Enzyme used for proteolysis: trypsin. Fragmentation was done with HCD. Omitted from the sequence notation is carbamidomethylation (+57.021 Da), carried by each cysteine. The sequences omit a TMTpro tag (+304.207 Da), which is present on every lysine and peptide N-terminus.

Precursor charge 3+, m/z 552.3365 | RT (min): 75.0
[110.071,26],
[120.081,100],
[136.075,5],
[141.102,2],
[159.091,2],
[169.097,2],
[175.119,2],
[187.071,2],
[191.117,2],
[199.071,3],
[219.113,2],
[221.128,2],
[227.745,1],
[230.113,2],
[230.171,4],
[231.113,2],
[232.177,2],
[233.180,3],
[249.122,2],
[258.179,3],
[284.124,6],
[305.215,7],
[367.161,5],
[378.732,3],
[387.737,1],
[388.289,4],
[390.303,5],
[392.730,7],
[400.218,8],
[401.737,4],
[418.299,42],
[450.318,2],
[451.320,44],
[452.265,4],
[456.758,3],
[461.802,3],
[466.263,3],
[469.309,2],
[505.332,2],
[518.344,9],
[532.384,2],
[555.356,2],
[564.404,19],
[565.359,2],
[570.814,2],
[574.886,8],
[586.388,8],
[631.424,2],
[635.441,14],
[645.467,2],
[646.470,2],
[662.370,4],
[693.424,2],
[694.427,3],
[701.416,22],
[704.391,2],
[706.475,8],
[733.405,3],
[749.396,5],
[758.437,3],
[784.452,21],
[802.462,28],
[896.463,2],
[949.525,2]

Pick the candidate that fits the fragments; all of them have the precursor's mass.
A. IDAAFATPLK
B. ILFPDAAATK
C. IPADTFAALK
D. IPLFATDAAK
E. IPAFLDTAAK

Final answer: C, IPADTFAALK. The b and y ions that match come to 3 for A, 2 for B, 9 for C, 2 for D and 3 for E.

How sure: 99%
Explained peaks: Imm-F = 120.081, y1 = 451.320, b1 = 418.299, b5 = 802.462, b4 = 701.416, b5-H2O = 784.452, y2 = 564.404, y3 = 635.441, b3 = 586.388, y4 = 706.475, tag ion = 305.215, int(PAD) = 284.124, a1 = 390.303, int(TF-CO) = 221.128, int(TF-H2O) = 231.113, int(AD) = 187.071, int(FA-CO) = 191.117, int(PA) = 169.097, b6 = 949.525, int(PA-CO) = 141.102, int(FA) = 219.113, int(TF) = 249.122